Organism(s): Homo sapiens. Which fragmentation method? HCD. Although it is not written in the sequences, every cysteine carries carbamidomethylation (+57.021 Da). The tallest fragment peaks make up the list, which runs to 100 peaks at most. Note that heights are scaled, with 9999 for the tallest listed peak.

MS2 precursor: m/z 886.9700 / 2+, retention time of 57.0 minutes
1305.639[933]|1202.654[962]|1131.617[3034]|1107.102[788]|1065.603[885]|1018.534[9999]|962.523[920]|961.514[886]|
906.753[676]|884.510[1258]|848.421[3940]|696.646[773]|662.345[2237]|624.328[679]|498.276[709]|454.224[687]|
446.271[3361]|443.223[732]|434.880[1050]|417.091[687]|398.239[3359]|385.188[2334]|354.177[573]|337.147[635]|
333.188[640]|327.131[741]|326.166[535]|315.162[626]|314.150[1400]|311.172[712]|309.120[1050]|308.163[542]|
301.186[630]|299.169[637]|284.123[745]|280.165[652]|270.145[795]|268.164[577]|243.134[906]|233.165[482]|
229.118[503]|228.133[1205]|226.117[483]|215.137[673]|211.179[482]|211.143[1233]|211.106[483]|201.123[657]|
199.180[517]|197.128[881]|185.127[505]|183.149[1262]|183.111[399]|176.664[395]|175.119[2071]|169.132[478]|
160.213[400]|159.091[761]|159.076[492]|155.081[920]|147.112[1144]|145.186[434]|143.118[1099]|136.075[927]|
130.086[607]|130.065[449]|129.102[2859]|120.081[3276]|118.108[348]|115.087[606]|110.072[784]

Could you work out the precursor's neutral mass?
Neutral mass = 2 × (m/z − 1.00728) = 1771.925 Da.

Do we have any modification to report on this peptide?
No, there is none to report.

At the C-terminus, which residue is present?
Arginine [R].

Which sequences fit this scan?
LSPLCAIGLWTDISAR
Posterior probability: 0.99

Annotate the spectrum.
1018.53 y9+
848.42 y7+
446.27 y4+
1131.62 y10+
662.35 y6+
175.12 y1+
1202.65 y11+
962.52 y8+ isotope
961.51 y8+
159.09 immonium W
624.33 b6-H2O+
201.12 b2+
280.17 b3-H2O+
333.19 y3+
183.11 b2-H2O+

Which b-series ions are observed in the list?
b2.

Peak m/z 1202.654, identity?
What appears at m/z 1202.654 is y11+, namely the last 11 residues (AIGLWTDISAR), charge 1+.

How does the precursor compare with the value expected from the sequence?
Error -2.1 ppm vs. calculated m/z 886.9718.

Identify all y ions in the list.
y1, y3, y4, y6, y7, y8, y9, y10 and y11.